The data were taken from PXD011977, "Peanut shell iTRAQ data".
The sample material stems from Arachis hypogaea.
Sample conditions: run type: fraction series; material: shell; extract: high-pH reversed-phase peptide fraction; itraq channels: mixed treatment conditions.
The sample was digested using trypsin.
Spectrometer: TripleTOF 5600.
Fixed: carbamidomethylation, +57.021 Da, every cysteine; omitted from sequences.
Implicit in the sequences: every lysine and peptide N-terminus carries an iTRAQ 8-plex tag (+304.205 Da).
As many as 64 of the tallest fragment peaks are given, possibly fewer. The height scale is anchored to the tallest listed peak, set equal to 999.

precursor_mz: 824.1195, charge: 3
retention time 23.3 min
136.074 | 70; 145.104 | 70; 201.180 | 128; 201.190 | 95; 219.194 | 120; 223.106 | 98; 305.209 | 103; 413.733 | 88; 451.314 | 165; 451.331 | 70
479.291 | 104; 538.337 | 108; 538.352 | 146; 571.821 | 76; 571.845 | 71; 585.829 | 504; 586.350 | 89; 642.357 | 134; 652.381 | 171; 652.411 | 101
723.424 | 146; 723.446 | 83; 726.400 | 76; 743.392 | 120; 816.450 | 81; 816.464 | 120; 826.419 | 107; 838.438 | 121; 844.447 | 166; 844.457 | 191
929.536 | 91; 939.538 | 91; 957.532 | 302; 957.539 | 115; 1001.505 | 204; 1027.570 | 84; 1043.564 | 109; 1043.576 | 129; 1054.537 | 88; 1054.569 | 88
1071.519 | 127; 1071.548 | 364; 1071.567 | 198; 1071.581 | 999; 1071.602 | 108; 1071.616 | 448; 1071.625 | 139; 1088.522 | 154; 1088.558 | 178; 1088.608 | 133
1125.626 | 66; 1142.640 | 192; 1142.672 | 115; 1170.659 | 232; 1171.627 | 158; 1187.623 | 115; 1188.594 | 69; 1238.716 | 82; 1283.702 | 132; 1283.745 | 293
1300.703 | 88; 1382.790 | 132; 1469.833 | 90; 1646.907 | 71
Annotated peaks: [(136.074, "immonium Y"), (305.209, "cleaved tag"), (413.733, "b5-H2O^2"), (451.314, "y1"), (538.352, "y2"), (585.829, "b8^2"), (652.381, "y3"), (723.424, "y4"), (816.464, "a5"), (844.457, "b5"), (939.538, "b6-H2O"), (957.539, "b6"), (1001.505, "y6"), (1054.569, "b7-NH3"), (1071.519, "y7-NH3"), (1071.581, "b7"), (1088.558, "y7"), (1170.659, "b8"), (1187.623, "y8"), (1283.702, "y9-NH3"), (1283.745, "b9"), (1300.703, "y9"), (1382.790, "b10"), (1469.833, "b11")]
Sequence: RN(-nh3)GQTLNVLVSYDANSK 0.40; or RNGQ(-nh3)TLNVLVSYDANSK 0.25
The fragments leave the site open.
Neutral mass: 2469.337 Da